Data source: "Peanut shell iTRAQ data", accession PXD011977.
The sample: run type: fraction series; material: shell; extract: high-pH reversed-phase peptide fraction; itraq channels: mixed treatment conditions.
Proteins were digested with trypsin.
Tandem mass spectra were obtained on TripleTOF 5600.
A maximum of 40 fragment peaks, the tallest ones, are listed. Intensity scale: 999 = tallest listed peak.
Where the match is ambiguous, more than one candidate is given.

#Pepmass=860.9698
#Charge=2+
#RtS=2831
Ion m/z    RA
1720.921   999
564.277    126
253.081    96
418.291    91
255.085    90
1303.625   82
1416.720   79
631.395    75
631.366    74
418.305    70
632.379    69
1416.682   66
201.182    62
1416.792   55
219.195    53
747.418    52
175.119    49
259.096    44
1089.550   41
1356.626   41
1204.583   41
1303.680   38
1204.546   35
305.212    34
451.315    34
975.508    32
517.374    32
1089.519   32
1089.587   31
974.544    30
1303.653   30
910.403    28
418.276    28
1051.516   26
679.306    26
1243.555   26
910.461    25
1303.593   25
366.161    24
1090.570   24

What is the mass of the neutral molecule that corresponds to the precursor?
It comes to 1719.925 Da, via (m/z − 1.00728) × 2.

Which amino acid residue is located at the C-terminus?
Arginine, i.e. R.

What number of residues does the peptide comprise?
A total of 12 residues.

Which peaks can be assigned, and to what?
mz,ion
175.12,y1 +R
631.37,y5
1089.55,y9
1204.58,y10 +D
1303.63,y11 +V
418.29,b1 +(itraq8)-L
517.37,b2 +V
747.42,b4 +DD
1090.57,b7 +VED
1720.92,parent
305.21,intact tag

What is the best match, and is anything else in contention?
(itraq8)-LVDDVEDLETLR (99%)